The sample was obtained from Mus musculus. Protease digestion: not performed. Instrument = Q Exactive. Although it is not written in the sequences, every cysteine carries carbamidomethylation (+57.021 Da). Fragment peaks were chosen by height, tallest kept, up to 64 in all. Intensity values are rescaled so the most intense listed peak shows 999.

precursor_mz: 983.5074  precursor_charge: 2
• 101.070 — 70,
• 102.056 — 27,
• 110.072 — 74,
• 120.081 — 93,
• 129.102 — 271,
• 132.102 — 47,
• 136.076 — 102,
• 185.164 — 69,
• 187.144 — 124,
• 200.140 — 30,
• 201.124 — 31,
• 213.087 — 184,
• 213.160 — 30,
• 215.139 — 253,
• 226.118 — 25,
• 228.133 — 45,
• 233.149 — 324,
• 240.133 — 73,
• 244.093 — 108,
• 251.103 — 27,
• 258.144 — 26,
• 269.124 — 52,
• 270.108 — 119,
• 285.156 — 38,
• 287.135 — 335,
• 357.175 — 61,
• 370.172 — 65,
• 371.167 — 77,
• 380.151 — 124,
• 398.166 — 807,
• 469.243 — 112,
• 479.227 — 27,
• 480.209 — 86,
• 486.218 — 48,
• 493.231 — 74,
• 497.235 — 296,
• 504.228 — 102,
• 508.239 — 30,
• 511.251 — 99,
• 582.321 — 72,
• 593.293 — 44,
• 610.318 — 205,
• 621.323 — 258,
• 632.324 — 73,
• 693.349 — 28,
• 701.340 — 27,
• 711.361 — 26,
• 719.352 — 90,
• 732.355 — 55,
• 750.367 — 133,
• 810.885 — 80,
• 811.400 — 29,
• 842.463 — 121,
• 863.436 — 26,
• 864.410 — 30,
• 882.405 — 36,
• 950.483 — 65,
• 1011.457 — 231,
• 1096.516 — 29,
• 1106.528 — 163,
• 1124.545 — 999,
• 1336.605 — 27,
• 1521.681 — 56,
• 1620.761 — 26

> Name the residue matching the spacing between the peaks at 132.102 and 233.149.
The residue matching the gap of 101.047 is threonine (T), residue mass 101.048.

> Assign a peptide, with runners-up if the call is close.
SSSLEKSYELPDGQVITI, almost certain, 99%

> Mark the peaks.
- b10, 1124.545
- internal PDGQ, 398.166
- y2, 233.149
- b9-18^2, 497.235
- y2-18, 215.139
- b9, 1011.457
- internal PDGQVI, 610.318
- internal PD, 213.087
- b10-18, 1106.528
- y8, 842.463
- internal PDG, 270.108
- b3-18, 244.093
- Y immonium, 136.076
- b5, 504.228
- b7, 719.352
- b15^2, 810.885
- b6, 632.324
- internal EK-18, 240.133
- Q immonium, 101.070
- internal VI-28, 185.164
- b4-18, 357.175
- b14, 1521.681
- b5-18, 486.218
- y1, 132.102
- internal QV, 228.133
- internal GQV, 285.156
- b8, 882.405
- internal SL, 201.124
- internal VI, 213.160
- internal QV-28, 200.140
- b8-18, 864.410
- internal EKSY, 508.239
- E immonium, 102.056
- b12, 1336.605
- internal SY, 251.103
- b7-18, 701.340
- b15, 1620.761
- internal EK, 258.144

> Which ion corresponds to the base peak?
For m/z 1124.545, the assignment is b10: the first 10 residues (SSSLEKSYEL), charge 1+.

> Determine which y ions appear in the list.
y1, y2 and y8.

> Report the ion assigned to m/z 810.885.
m/z 810.885 is b15^2: the first 15 residues (SSSLEKSYELPDGQV), charge 2+.